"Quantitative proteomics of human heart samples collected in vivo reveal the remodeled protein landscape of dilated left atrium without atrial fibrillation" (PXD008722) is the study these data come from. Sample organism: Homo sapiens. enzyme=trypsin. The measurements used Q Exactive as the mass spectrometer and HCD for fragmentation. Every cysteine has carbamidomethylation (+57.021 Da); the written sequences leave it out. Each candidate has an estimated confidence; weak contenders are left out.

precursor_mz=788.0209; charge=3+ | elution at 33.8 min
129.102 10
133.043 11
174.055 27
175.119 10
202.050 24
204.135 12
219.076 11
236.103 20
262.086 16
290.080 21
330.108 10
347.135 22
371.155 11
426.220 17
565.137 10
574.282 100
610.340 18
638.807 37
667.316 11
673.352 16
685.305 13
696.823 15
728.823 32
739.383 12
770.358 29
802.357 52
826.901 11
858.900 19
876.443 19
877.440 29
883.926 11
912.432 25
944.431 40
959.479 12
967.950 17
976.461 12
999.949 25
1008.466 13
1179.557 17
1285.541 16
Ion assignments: 175.119 = y1 | 426.220 = y3 | 610.340 = y5 | 739.383 = y6 | 876.443 = y7 | 685.305 = y11²⁺ | 728.823 = y12²⁺ | 802.357 = y13²⁺ | 858.900 = y14²⁺ | 944.431 = y16²⁺ | 1008.466 = y17²⁺ | 347.135 = b2 | 959.479 = y8-CH4SO | 696.823 = y12-CH4SO²⁺ | 770.358 = y13-CH4SO²⁺ | 826.901 = y14-CH4SO²⁺ | 912.432 = y16-CH4SO²⁺ | 976.461 = y17-CH4SO²⁺ | 999.949 = y17-NH3²⁺ | 330.108 = b2-NH3 | 133.043 = imm(C(cam))
Top candidate: W[+31.9898]QQGNIFSCSVM[+15.9949]HEALHNR
Probability: 0.90
Error: +1.3 ppm; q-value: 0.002; Source protein: Immunoglobulin heavy constant gamma 3 (IGHG3, P01860); Location: 347-365; Precursor neutral mass: 2361.041 Da